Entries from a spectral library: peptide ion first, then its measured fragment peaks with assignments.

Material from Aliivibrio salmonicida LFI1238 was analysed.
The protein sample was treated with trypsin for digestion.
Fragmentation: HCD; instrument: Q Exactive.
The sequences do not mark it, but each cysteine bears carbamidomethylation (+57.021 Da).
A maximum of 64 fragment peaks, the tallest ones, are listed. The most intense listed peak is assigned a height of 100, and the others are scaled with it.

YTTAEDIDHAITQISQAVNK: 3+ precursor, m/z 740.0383
mz 192.102, rel_int 100
mz 237.123, rel_int 87, ion a2
mz 261.156, rel_int 52, ion y2
mz 646.351, rel_int 45, ion y6
mz 265.118, rel_int 34, ion b2
mz 988.542, rel_int 32, ion y9
mz 247.108, rel_int 31, ion b2-H2O
mz 977.497, rel_int 24, ion y18 2+
mz 348.155, rel_int 23, ion b3-H2O
mz 431.261, rel_int 20, ion y4
mz 360.224, rel_int 20, ion y3
mz 759.435, rel_int 19, ion y7
mz 1101.625, rel_int 17, ion y10
mz 157.133, rel_int 17, ion int. AI-CO
mz 853.368, rel_int 17
mz 1172.664, rel_int 16, ion y11
mz 226.118, rel_int 15
mz 966.452, rel_int 14
mz 287.135, rel_int 14, ion int. SQA
mz 244.129, rel_int 14, ion y2-NH3
mz 230.113, rel_int 13, ion int. TQ
mz 173.092, rel_int 12, ion int. TA
mz 202.086, rel_int 12
mz 216.098, rel_int 12, ion int. SQ
mz 926.973, rel_int 11, ion y17 2+
mz 887.493, rel_int 10, ion y8
mz 1028.021, rel_int 10, ion y19 2+
mz 230.081, rel_int 9
mz 681.282, rel_int 9
mz 330.145, rel_int 8
mz 1067.501, rel_int 8
mz 417.161, rel_int 8, ion int. TAED
mz 782.331, rel_int 8
mz 1195.559, rel_int 8
mz 185.092, rel_int 7
mz 290.146, rel_int 7
mz 209.092, rel_int 7
mz 752.319, rel_int 7
mz 891.454, rel_int 7, ion y16 2+
mz 324.130, rel_int 7, ion int. DHA
mz 559.321, rel_int 7, ion y5
mz 1308.643, rel_int 7
mz 343.198, rel_int 7, ion y3-NH3
mz 655.368, rel_int 7, ion y12 2+
mz 1117.479, rel_int 6, ion b10
mz 826.935, rel_int 6, ion y15 2+
mz 175.119, rel_int 6
mz 175.087, rel_int 6
mz 629.325, rel_int 6, ion y6-NH3
mz 1049.488, rel_int 6
mz 185.128, rel_int 6, ion int. AI
mz 201.123, rel_int 6, ion int. IS
mz 253.093, rel_int 5, ion int. DH
mz 552.241, rel_int 5
mz 219.113, rel_int 5
mz 294.181, rel_int 5
mz 209.103, rel_int 5, ion int. HA
mz 243.144, rel_int 5, ion y2-H2O
mz 870.470, rel_int 5, ion y8-NH3
mz 968.990, rel_int 5, ion y18-NH3 2+
mz 386.203, rel_int 5, ion int. SQAV
mz 437.214, rel_int 5, ion int. IDHA
mz 1309.719, rel_int 5, ion y12
mz 1424.755, rel_int 5, ion y13
P(correct): 0.99

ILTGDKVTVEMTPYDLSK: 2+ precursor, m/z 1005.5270
mz 722.371, rel_int 100, ion y6
mz 376.150, rel_int 87, ion int. PYD
mz 1283.619, rel_int 64, ion y11
mz 234.145, rel_int 53, ion y2
mz 199.180, rel_int 51, ion a2
mz 244.093, rel_int 47
mz 347.229, rel_int 41, ion y3
mz 227.175, rel_int 39, ion b2
mz 727.434, rel_int 38, ion b7
mz 1083.503, rel_int 34, ion y9
mz 1382.688, rel_int 30, ion y12
mz 462.256, rel_int 28, ion y4
mz 823.419, rel_int 27, ion y7
mz 147.113, rel_int 26, ion y1
mz 402.198, rel_int 25, ion int. TGDK
mz 244.165, rel_int 23
mz 954.460, rel_int 23, ion y8
mz 1182.571, rel_int 22, ion y10
mz 501.267, rel_int 22
mz 709.424, rel_int 22, ion b7-H2O
mz 1205.554, rel_int 22
mz 1288.685, rel_int 18, ion b12
mz 407.156, rel_int 18
mz 274.103, rel_int 17, ion int. TGD
mz 244.129, rel_int 16, ion int. DK
mz 628.366, rel_int 16, ion b6
mz 489.234, rel_int 16, ion int. PYDL
mz 226.118, rel_int 15
mz 500.271, rel_int 15, ion b5
mz 483.256, rel_int 14
mz 233.128, rel_int 13, ion int. PY-CO
mz 927.551, rel_int 13, ion b9
mz 828.482, rel_int 12, ion b8
mz 1058.486, rel_int 12
mz 387.187, rel_int 12, ion int. LTGD
mz 283.140, rel_int 12
mz 216.134, rel_int 11, ion y2-H2O
mz 477.198, rel_int 11, ion int. TPYD
mz 461.240, rel_int 11
mz 997.028, rel_int 11, ion p-H2O 2+ M+1
mz 704.362, rel_int 11, ion y6-H2O
mz 1056.593, rel_int 11, ion b10
mz 1270.672, rel_int 11, ion b12-H2O
mz 576.266, rel_int 10, ion int. PYDLS
mz 201.123, rel_int 10, ion int. VT
mz 701.382, rel_int 10
mz 614.351, rel_int 10
mz 892.443, rel_int 10, ion y16 2+
mz 1490.688, rel_int 10
mz 384.188, rel_int 10
mz 602.315, rel_int 9
mz 1065.493, rel_int 9, ion y9-H2O
mz 328.223, rel_int 9, ion b3
mz 228.134, rel_int 8
mz 1375.664, rel_int 8
mz 699.439, rel_int 8, ion a7
mz 757.395, rel_int 8
mz 261.123, rel_int 8, ion int. PY
mz 909.540, rel_int 8, ion b9-H2O
mz 215.139, rel_int 8, ion int. LT
mz 996.526, rel_int 8, ion p-H2O 2+
mz 810.472, rel_int 7, ion b8-H2O
mz 1187.644, rel_int 7, ion b11
mz 400.218, rel_int 7, ion int. GDKV
P(correct): 0.99

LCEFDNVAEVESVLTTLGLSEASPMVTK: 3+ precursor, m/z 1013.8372
mz 575.323, rel_int 100, ion y5
mz 1119.570, rel_int 88, ion y11
mz 886.501, rel_int 68
mz 757.458, rel_int 54
mz 662.353, rel_int 53, ion y6
mz 248.160, rel_int 50, ion y2
mz 430.277, rel_int 48
mz 999.584, rel_int 46
mz 949.473, rel_int 42, ion y9
mz 644.376, rel_int 37
mz 545.304, rel_int 36
mz 274.122, rel_int 35, ion b2
mz 862.436, rel_int 33, ion y8
mz 1070.620, rel_int 32
mz 298.140, rel_int 28
mz 733.391, rel_int 28, ion y7
mz 1078.448, rel_int 28, ion b9
mz 229.118, rel_int 28
mz 878.368, rel_int 27, ion b7
mz 229.101, rel_int 27
mz 347.228, rel_int 24, ion y3
mz 861.344, rel_int 24, ion b7-NH3
mz 849.439, rel_int 22
mz 738.330, rel_int 22
mz 246.156, rel_int 21
mz 328.169, rel_int 21, ion int. PMV
mz 215.139, rel_int 20
mz 1376.581, rel_int 20, ion b12-NH3
mz 854.461, rel_int 19
mz 1198.681, rel_int 19
mz 1005.529, rel_int 19
mz 1375.589, rel_int 18, ion b12-H2O
mz 300.156, rel_int 18, ion int. VAE
mz 1232.659, rel_int 18, ion y12
mz 611.350, rel_int 18
mz 1062.553, rel_int 18, ion y10
mz 314.135, rel_int 17
mz 977.473, rel_int 17
mz 589.264, rel_int 16
mz 403.165, rel_int 16, ion b3
mz 280.166, rel_int 16
mz 699.295, rel_int 16
mz 1205.136, rel_int 16
mz 357.177, rel_int 15
mz 1697.868, rel_int 15
mz 213.087, rel_int 15
mz 737.831, rel_int 15
mz 385.209, rel_int 14
mz 1349.724, rel_int 14
mz 1278.697, rel_int 14
mz 688.293, rel_int 14
mz 1005.027, rel_int 14
mz 243.134, rel_int 14
mz 500.197, rel_int 14
mz 741.378, rel_int 14
mz 1162.665, rel_int 13
mz 1384.744, rel_int 13
mz 1334.724, rel_int 9
mz 244.093, rel_int 9
mz 288.119, rel_int 8, ion int. SEA
mz 312.155, rel_int 8
mz 1277.696, rel_int 8
mz 1061.429, rel_int 8, ion b9-NH3
mz 1059.593, rel_int 8
P(correct): 0.99

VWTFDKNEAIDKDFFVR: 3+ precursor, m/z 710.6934
mz 568.324, rel_int 100, ion y4
mz 258.160, rel_int 88, ion a2
mz 244.129, rel_int 87, ion int. DK
mz 926.473, rel_int 79, ion y7
mz 811.446, rel_int 67, ion y6
mz 286.155, rel_int 66, ion b2
mz 159.092, rel_int 64, ion imm. W
mz 683.351, rel_int 64, ion y5
mz 175.119, rel_int 64, ion y1
mz 922.962, rel_int 61, ion y15 2+
mz 187.087, rel_int 61
mz 226.118, rel_int 52
mz 221.128, rel_int 42, ion int. TF-CO
mz 1110.594, rel_int 42, ion y9
mz 1039.557, rel_int 40, ion y8
mz 1353.680, rel_int 37, ion y11
mz 741.391, rel_int 29, ion y12 2+
mz 1239.638, rel_int 29, ion y10
mz 872.438, rel_int 28, ion y14 2+
mz 799.405, rel_int 23, ion y13 2+ M+1
mz 842.399, rel_int 23
mz 147.113, rel_int 22
mz 798.903, rel_int 22, ion y13 2+
mz 771.362, rel_int 22
mz 272.124, rel_int 22
mz 914.455, rel_int 21, ion y15-NH3 2+
mz 808.431, rel_int 20
mz 976.522, rel_int 18
mz 201.123, rel_int 17, ion int. ID-CO
mz 421.256, rel_int 16, ion y3
mz 249.123, rel_int 16, ion int. TF
mz 364.150, rel_int 15, ion int. TFD
mz 532.286, rel_int 14
mz 263.102, rel_int 14, ion int. FD
mz 221.092, rel_int 14
mz 229.118, rel_int 14, ion int. ID
mz 973.440, rel_int 13
mz 406.227, rel_int 13, ion y6 2+
mz 1148.560, rel_int 13
mz 1016.503, rel_int 13
mz 645.368, rel_int 13
mz 1035.477, rel_int 13
mz 207.113, rel_int 12
mz 157.134, rel_int 12
mz 1157.519, rel_int 12
mz 209.092, rel_int 12
mz 235.108, rel_int 12, ion int. FD-CO
mz 288.134, rel_int 12, ion int. WT
mz 315.129, rel_int 12, ion int. NEA
mz 677.343, rel_int 12, ion y11 2+
mz 1010.450, rel_int 11
mz 274.187, rel_int 11, ion y2
mz 387.203, rel_int 11, ion b3
mz 215.139, rel_int 11
mz 200.139, rel_int 11
mz 606.288, rel_int 11
mz 244.093, rel_int 11, ion int. NE
mz 463.741, rel_int 11, ion y7 2+
mz 169.097, rel_int 11
mz 881.411, rel_int 10
mz 258.145, rel_int 10
mz 735.330, rel_int 10
mz 230.081, rel_int 10
mz 213.139, rel_int 10
P(correct): 0.99

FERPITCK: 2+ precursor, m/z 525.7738
mz 129.102, rel_int 100, ion y1-H2O
mz 84.081, rel_int 87, ion imm. K-NH3
mz 147.113, rel_int 68, ion y1
mz 120.081, rel_int 65, ion imm. F
mz 130.086, rel_int 53, ion y1-NH3
mz 133.043, rel_int 49, ion imm. C(cam)
mz 307.143, rel_int 43, ion y2
mz 433.220, rel_int 30, ion b3
mz 249.123, rel_int 24, ion a2
mz 643.355, rel_int 20, ion b5
mz 744.403, rel_int 20, ion b6
mz 86.097, rel_int 19, ion imm. L/I
mz 408.191, rel_int 19, ion y3
mz 726.392, rel_int 18, ion b6-H2O
mz 615.359, rel_int 16, ion a5
mz 308.184, rel_int 16
mz 74.061, rel_int 15, ion imm. T
mz 516.770, rel_int 13, ion p-H2O 2+
mz 277.118, rel_int 13, ion b2
mz 119.082, rel_int 12
mz 262.085, rel_int 12, ion int. TC
mz 290.116, rel_int 12, ion y2-NH3
mz 175.119, rel_int 12
mz 110.071, rel_int 11
mz 289.132, rel_int 10, ion y2-H2O
mz 387.719, rel_int 10, ion y6 2+
mz 112.087, rel_int 9, ion imm. R-NH3
mz 700.376, rel_int 9
mz 618.328, rel_int 9, ion y5
mz 185.165, rel_int 8
mz 716.406, rel_int 8, ion a6
mz 405.224, rel_int 8, ion a3
mz 876.439, rel_int 8, ion a7
mz 272.106, rel_int 7
mz 904.440, rel_int 7, ion b7
mz 116.017, rel_int 7
mz 101.108, rel_int 6, ion imm. K
mz 922.443, rel_int 6
mz 216.134, rel_int 6
mz 199.108, rel_int 6
mz 211.144, rel_int 6, ion int. PI
mz 115.087, rel_int 5
mz 372.213, rel_int 5
mz 251.642, rel_int 5
mz 271.122, rel_int 5
mz 774.425, rel_int 5, ion y6
mz 413.861, rel_int 5
mz 183.150, rel_int 5, ion int. PI-CO
mz 102.055, rel_int 3, ion imm. E
mz 136.076, rel_int 3
mz 173.129, rel_int 3
mz 372.706, rel_int 3, ion b6 2+
mz 101.071, rel_int 3
mz 84.045, rel_int 3, ion imm. E-H2O
mz 480.269, rel_int 3
mz 92.175, rel_int 3
mz 157.097, rel_int 3
mz 364.202, rel_int 3
mz 420.737, rel_int 3
mz 503.761, rel_int 3
mz 363.701, rel_int 2, ion b6-H2O 2+
mz 493.763, rel_int 2
mz 416.192, rel_int 2, ion b3-NH3
mz 186.092, rel_int 2
P(correct): 0.99